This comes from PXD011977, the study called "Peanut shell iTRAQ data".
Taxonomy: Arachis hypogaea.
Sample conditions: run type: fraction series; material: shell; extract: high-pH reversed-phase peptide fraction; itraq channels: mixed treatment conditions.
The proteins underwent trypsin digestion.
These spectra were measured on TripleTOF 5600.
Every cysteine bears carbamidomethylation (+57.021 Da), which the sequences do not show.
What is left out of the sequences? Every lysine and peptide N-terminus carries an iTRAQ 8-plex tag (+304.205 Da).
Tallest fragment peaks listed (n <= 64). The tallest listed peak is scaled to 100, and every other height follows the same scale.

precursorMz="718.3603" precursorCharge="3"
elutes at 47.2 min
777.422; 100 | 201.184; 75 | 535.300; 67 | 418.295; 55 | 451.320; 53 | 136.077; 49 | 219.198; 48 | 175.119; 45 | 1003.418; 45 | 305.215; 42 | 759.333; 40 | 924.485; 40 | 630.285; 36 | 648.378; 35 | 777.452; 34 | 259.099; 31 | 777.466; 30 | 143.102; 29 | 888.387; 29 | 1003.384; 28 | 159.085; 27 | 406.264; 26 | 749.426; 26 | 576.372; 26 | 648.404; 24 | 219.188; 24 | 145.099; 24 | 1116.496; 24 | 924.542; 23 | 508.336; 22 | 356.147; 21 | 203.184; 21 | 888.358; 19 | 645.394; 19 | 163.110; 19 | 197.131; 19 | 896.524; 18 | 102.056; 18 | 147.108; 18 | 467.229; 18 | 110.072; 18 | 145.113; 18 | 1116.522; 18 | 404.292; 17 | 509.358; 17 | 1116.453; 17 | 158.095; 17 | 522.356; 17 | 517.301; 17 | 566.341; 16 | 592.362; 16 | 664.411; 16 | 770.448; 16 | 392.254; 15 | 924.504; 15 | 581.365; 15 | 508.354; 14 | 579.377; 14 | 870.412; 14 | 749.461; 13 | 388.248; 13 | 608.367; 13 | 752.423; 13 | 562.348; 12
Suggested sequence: TELEFLLDEEYYER
Match probability: 0.99
Mods: only the fixed ones
Calculated monoisotopic mass: 2152.0519 Da
Error: +3.3 ppm
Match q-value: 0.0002
Fragment ions: 102.06 [immonium E]; 136.08 [immonium Y]; 158.10 [y1-NH3]; 175.12 [y1]; 305.22 [tag ion]; 406.26 [b1]; 467.23 [y3]; 517.30 [b2-H2O]; 535.30 [b2]; 630.29 [y4]; 648.38 [b3]; 759.33 [y5]; 777.42 [b4]; 888.39 [y6]; 924.50 [b5]; 1003.38 [y7]; 1116.50 [y8]